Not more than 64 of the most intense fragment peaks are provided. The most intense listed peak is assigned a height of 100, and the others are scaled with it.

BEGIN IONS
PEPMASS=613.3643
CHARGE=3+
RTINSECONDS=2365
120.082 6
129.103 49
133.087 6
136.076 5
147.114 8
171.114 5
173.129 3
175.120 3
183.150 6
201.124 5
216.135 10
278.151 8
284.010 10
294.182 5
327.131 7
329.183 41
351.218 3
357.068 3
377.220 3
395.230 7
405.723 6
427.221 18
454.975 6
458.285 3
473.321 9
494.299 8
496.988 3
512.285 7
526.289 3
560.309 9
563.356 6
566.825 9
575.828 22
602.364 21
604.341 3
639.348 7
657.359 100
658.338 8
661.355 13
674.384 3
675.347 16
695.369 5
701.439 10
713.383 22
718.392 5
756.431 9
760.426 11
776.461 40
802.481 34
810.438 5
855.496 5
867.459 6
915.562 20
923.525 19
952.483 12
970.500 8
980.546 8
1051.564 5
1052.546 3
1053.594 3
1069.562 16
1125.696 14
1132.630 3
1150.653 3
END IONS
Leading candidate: ASKPTLDPIITVEGLRK
Probability correct: 99%
Modifications: none
Formula: C82H144N22O25
Precursor error: +2.1 ppm
Matched intensity: 40%
Cleavages seen: 9 of 16
Source protein: Cysteine-rich protein 2-binding protein (KAT14, Q9H8E8)
Protein positions: 229-245
Species: Homo sapiens
Measured neutral mass: 1837.071 Da
Order taken from the database: A1-K3, P4-D7, G14-R16
Fragment ions: 129.103 [y1-H2O]; 776.461 [y14++]; 802.481 [y7]; 713.383 [b7]; 602.364 [y5]; 915.562 [y8]; 923.525 [b9]; 427.221 [int(PTLD)]; 1125.696 [y10]; 701.439 [y6]; 473.321 [y4]; 147.114 [y1]; 405.723 [b8++]; 563.356 [y10++]; 810.438 [b8]; 695.369 [b7-H2O]; 458.285 [y8++]; 351.218 [y6++]; 674.384 [b13-H2O++]

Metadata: Organism of origin: Homo sapiens. Fragmentation mode: HCD.